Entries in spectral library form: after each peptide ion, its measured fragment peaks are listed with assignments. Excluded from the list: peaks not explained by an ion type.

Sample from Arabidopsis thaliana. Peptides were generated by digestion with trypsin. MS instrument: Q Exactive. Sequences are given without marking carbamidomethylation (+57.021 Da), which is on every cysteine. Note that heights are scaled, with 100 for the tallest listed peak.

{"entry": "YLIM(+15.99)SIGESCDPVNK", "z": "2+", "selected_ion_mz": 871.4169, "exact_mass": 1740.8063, "masses": [1005.44, 457.28, 136.08, 249.16, 277.15, 129.10, 1205.55, 261.16, 261.13, 819.37, 147.11, 130.09, 348.16, 390.24, 1118.52, 1288.59, 948.42, 1352.59, 330.15, 606.30, 235.08, 197.13, 537.28, 201.12, 311.17, 572.31], "heights": [100, 95, 92, 65, 64, 56, 50, 37, 29, 27, 25, 21, 20, 20, 19, 19, 18, 11, 11, 9, 9, 9, 8, 8, 8, 8], "assignment": ["y_9", "y_4", "immonium Y", "a_2", "b_2", "y_1-H2O", "y_11", "y_2", "int IM(+15.99)", "y_7", "y_1", "y_1-NH3", "int IM(+15.99)S", "b_3", "y_10", "y_12-CH4SO", "y_8", "y_12", "int IM(+15.99)S-H2O", "b_5-H2O", "int M(+15.99)S", "int PV", "b_4", "int SI", "int PVN", "y_5"]}
Confidence in the match: 0.99